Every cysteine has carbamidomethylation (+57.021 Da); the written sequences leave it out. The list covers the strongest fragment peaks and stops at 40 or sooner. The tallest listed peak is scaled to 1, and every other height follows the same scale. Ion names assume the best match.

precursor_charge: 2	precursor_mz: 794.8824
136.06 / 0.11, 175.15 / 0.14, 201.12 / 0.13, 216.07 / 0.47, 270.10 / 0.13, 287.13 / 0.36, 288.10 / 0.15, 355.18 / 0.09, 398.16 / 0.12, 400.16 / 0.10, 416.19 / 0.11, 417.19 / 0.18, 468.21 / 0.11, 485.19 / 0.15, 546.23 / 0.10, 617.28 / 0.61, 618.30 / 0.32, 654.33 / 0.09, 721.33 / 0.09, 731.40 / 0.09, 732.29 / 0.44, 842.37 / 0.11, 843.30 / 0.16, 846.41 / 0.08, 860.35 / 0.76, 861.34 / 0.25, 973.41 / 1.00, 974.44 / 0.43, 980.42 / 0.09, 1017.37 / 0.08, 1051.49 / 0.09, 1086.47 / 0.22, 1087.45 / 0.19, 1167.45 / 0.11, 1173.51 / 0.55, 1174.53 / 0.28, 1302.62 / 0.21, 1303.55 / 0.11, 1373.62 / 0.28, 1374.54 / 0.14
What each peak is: 175.15 y1 +R, 417.19 y3 +NQ, 546.23 y4 +E, 617.28 y5 +A, 732.29 y6 +D, 860.35 y7 +Q, 973.41 y8 +I, 1086.47 y9 +I, 1173.51 y10 +S, 1302.62 y11 +E, 1373.62 y12 +A, 216.07 b2 +SQ, 287.13 b3 +A, 416.19 b4 +E, 400.16 y3-NH3, 842.37 y7-H2O, 843.30 y7-NH3, 270.10 b3-NH3, 398.16 b4-H2O, 485.19 b5-H2O, 618.30 y5 M+1, 861.34 y7 M+1, 974.44 y8 M+1, 1087.45 y9 M+1, 1174.53 y10 M+1, 1303.55 y11 M+1, 1374.54 y12 M+1
ID: SQAESIIQDAENQR [0.99]
Calculated monoisotopic mass: 1587.7489 Da
Bond coverage: 11 of 13
From protein: Band 7 protein (Tery_0313, Q119N5)
Stretches of unproven order: S1-Q2, N12-Q13

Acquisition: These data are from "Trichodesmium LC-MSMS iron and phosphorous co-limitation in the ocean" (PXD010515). The analysed material came from Trichodesmium erythraeum IMS101. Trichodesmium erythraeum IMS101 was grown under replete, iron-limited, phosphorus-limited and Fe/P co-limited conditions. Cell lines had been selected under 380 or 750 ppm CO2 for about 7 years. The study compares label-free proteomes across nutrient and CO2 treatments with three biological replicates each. Sample details: strain: IMS101. Digestion enzyme: trypsin. Recorded on Orbitrap Fusion. Fragment m/z values are accurate only to about 0.5.